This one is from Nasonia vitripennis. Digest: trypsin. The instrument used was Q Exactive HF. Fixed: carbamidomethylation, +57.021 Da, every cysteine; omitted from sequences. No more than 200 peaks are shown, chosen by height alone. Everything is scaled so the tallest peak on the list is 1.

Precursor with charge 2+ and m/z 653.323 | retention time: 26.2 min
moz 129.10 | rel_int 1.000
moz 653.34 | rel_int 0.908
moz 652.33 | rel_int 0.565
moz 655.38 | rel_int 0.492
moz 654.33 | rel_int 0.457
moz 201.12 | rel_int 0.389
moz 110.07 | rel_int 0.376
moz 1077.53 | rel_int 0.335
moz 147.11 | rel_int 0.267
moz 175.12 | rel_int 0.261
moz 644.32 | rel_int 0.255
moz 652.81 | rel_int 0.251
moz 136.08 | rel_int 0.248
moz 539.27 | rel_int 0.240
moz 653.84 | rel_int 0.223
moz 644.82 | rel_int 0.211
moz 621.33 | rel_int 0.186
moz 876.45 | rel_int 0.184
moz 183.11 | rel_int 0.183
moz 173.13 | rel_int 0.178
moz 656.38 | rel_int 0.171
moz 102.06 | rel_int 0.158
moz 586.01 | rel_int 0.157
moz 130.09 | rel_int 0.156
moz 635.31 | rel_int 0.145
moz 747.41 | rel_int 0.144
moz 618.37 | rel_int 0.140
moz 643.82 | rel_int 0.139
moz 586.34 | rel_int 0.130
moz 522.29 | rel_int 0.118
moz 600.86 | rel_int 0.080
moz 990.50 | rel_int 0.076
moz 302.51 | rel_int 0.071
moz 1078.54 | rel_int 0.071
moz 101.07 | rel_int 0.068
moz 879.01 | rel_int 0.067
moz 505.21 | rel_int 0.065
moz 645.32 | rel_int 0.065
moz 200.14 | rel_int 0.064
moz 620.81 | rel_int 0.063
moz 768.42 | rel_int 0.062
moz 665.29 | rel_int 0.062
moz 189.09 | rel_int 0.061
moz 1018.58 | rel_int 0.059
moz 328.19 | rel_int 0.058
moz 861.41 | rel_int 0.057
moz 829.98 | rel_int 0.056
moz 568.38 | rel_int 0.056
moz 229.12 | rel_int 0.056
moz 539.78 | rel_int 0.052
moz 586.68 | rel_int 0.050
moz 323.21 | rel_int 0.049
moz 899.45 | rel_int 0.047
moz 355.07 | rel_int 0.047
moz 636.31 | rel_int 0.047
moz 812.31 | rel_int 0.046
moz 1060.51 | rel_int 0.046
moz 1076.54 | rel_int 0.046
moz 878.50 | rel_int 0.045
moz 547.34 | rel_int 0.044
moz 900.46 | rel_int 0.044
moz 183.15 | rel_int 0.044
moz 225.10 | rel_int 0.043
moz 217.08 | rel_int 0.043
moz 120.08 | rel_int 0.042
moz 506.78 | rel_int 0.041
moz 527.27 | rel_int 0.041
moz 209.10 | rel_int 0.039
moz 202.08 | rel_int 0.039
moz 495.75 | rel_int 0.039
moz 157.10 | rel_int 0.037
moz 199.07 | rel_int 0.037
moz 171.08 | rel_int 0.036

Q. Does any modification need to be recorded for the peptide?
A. No, nothing to report.

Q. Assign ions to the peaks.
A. y1 at 175.12 | y4 at 547.34 | y5 at 618.37 | y6 at 747.41 | y7 at 876.45 | y8 at 990.50 | y8++ at 495.75 | y9 at 1077.53 | y9++ at 539.27 | b2 at 229.12 | y9-NH3 at 1060.51 | a1 at 102.06 | a2 at 201.12 | p-H2O++ at 644.32 | p-H2O++ isotope at 644.82 | p-H2O++ 2nd isotope at 645.32

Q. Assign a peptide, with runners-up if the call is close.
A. EVSNEEAMLKR (fairly high, 90%)

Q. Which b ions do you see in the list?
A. b2.

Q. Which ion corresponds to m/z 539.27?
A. The annotation at m/z 539.27 is y9++, which stands for the last 9 residues (SNEEAMLKR), charge 2+.